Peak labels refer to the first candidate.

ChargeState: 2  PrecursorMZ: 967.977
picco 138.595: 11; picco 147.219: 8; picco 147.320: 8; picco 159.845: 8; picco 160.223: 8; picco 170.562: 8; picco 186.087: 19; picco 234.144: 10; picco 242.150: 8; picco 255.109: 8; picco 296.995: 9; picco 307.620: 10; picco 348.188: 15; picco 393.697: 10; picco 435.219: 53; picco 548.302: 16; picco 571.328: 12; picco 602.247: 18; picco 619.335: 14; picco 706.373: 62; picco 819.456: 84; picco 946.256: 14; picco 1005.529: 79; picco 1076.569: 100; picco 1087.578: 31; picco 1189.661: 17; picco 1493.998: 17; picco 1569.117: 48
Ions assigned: 234.144 -> y2, 348.188 -> y3, 435.219 -> y4, 548.302 -> y5, 619.335 -> y6, 706.373 -> y7, 819.456 -> y8, 1005.529 -> y9, 1076.569 -> y10, 1189.661 -> y11, 186.087 -> b2, 255.109 -> b3-H2O, 242.150 -> int QL
Putative IDs:
* ANSESEQLAWLSALSNSK: 99%
PTMs: none | Chemical formula: C82H131N23O31 | Theoretical neutral mass: 1933.9381 Da | Cleavages seen: 11 of 17 | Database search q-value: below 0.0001 | Neutral mass: 1933.939 Da | Stretches of unproven order: A1-N2, S3-Q7, S17-K18

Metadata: The sample comes from Schistosoma mansoni. Conditions of this sample: material: esophageal fragment of adult worm; time: adult, 45 days after mouse infection. enzyme=trypsin. Instrument of acquisition: Q Exactive HF.